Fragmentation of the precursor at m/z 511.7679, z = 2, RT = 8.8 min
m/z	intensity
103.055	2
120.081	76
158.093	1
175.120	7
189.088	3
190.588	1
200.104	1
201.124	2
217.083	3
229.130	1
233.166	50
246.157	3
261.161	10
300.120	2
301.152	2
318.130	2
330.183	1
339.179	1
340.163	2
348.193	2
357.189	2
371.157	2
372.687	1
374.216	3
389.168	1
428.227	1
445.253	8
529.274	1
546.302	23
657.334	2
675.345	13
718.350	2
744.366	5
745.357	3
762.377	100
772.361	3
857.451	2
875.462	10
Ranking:
1. FLSETAQAR: 99%
Modified residues: none
Formula: C44H71N13O15
Calculated mass: 1021.5193 Da
Mass error: +1.9 ppm
Intensity explained: 96%
Cleavages seen: 8 of 8
Protein match: Gas vesicle protein GvpC (gvpC, A0ACC7S114)
Observed mass: 1021.521 Da
Specificity: one end was not made by the enzyme
Fragment ions:
120.081,imm. F
158.093,y1-17
175.120,y1
189.088,int SE-28
200.104,int AQ
201.124,int LS
217.083,int SE
229.130,y2-17
233.166,a2
246.157,y2
261.161,b2
300.120,int SET-18
301.152,int TAQ
318.130,int SET
330.183,b3-18
348.193,b3
357.189,y3-17
372.687,y7-18^2+
374.216,y3
389.168,int SETA
428.227,y4-17
445.253,y4
529.274,y5-17
546.302,y5
657.334,y6-18
675.345,y6
744.366,y7-18
745.357,y7-17
762.377,y7
857.451,y8-18
875.462,y8

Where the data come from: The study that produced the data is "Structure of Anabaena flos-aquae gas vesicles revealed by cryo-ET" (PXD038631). The material is from Dolichospermum flos-aquae 04-10. Recorded for this sample: material: purified gas vesicles; treatment: cross-linker DSSO. Digestion: trypsin. For these measurements the instrument was Q Exactive HF and fragmentation was done by HCD.